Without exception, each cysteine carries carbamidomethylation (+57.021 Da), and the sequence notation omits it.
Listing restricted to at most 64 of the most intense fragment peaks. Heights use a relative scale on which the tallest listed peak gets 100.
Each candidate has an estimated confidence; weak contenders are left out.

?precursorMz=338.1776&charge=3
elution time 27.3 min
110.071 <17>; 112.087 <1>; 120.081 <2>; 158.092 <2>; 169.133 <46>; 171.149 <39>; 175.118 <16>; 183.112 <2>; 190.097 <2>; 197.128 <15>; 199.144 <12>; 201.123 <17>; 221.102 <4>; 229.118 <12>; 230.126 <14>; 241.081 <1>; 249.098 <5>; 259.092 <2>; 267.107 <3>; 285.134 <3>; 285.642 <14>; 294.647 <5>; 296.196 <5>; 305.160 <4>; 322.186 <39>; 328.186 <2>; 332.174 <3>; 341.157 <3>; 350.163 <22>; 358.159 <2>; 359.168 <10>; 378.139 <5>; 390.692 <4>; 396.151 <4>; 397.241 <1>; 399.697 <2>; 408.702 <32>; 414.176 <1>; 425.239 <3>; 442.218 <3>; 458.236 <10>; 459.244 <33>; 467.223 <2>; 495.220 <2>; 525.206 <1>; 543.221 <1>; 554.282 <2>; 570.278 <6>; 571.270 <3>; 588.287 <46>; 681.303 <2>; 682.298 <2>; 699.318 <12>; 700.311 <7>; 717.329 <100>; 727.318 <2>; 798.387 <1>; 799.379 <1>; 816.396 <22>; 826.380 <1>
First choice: PVVEEHFR
Confidence in the match: 0.99
Close rivals: none
Molecular formula: C46H69N13O13
Precursor mass error: -2.8 ppm
Share of listed intensity explained: 94%
Bonds covered: 7 of 7
Organism: Homo sapiens
Order taken from the database: none
Identified fragments:
110.07: H immonium
112.09: R-NH3 immonium
120.08: F immonium
158.09: y1-NH3
169.13: a2
171.15: internal-VV-CO
175.12: y1
197.13: b2
199.14: internal-VV
201.12: internal-VE-CO
229.12: internal-VE
230.13: y3^2
241.08: internal-EE-H2O
249.10: internal-EH-H2O
259.09: internal-EE
267.11: internal-EH
285.13: internal-HF
285.64: y4-H2O^2
294.65: y4^2
296.20: b3
305.16: y2-NH3
322.19: y2
328.19: internal-VVE
332.17: precursor-H2O^3
350.16: y5-H2O^2
358.16: internal-VEE
359.17: y5^2
378.14: internal-EEH-H2O
396.15: internal-EEH
397.24: a4
399.70: y6-H2O^2
408.70: y6^2
414.18: internal-EHF
425.24: b4
442.22: y3-NH3
458.24: y7^2
459.24: y3
495.22: internal-VEEH
543.22: internal-EEHF
554.28: b5
570.28: y4-H2O
588.29: y4
699.32: y5-H2O
717.33: y5
798.39: y6-H2O
816.40: y6

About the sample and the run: The biological source of the sample is Homo sapiens. Fragmented using HCD.